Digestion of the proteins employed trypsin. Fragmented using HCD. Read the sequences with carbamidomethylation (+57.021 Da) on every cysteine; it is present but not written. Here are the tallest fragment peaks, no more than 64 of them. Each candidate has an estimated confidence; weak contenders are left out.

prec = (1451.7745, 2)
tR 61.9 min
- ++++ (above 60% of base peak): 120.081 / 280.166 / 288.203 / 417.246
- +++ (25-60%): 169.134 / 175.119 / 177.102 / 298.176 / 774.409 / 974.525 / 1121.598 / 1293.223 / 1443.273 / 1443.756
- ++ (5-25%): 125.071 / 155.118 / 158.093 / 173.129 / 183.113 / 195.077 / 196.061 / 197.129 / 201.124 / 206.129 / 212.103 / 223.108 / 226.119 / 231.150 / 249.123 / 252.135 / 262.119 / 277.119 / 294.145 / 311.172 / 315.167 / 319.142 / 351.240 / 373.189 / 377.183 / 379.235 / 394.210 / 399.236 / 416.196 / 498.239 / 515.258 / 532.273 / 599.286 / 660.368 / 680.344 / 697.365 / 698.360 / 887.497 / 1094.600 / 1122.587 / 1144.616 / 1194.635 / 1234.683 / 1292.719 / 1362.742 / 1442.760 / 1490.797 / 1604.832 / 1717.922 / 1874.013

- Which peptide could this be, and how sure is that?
  GFNPVTVNSLGVLNGAQLFSLNKDELR
Match confidence: 99%

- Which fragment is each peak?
  y1	175.119
y2	288.203
y3	417.246
y4	532.273
y5	660.368
y6	774.409
y7	887.497
y8	974.525
y9	1121.598
y10	1234.683
y11	1362.742
y13	1490.797
y14	1604.832
y15	1717.922
y17	1874.013
y20(2+)	1094.600
y22(2+)	1194.635
y24(2+)	1292.719
b3	319.142
b4	416.196
b5	515.258
y1-NH3	158.093
y3-H2O	399.236
b5-NH3	498.239
b6-NH3	599.286
b7-H2O	697.365
b7-NH3	698.360
a2	177.102
precursor-H2O(2+)	1442.760
precursor-NH3(2+)	1443.273
int PV-CO	169.134
int VT-CO	173.129
int VT-H2O	183.113
int PV	197.129
int VT	201.124
int NP	212.103
int FN	262.119
int PVT-H2O	280.166
int PVT	298.176
int NPV	311.172
int TVN	315.167
immonium F	120.081
y24(2+) isotope	1293.223